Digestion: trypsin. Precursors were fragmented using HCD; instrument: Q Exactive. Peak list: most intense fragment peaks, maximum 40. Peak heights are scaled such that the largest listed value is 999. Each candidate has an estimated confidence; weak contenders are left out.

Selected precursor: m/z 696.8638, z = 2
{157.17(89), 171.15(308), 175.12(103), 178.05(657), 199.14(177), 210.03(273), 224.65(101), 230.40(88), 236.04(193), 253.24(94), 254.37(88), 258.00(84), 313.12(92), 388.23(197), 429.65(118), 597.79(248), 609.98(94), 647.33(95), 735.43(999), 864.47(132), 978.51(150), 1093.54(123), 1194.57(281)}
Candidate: VVTDNEPHLAAAR
P(correct): 99%
Elemental formula: C59H97N19O20
Precursor error: -1.9 ppm
Intensity explained: 53%
Backbone bonds with an ion: 8 of 12
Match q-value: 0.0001
Measured neutral mass: 1391.713 Da
Annotation:
{157.17(89) = none, 171.15(308) = a2, 175.12(103) = y1, 178.05(657) = none, 199.14(177) = b2, 210.03(273) = none, 224.65(101) = none, 230.40(88) = none, 236.04(193) = none, 253.24(94) = none, 254.37(88) = none, 258.00(84) = none, 313.12(92) = none, 388.23(197) = y4, 429.65(118) = none, 597.79(248) = y11++, 609.98(94) = none, 647.33(95) = y12++, 735.43(999) = y7, 864.47(132) = y8, 978.51(150) = y9, 1093.54(123) = y10, 1194.57(281) = none}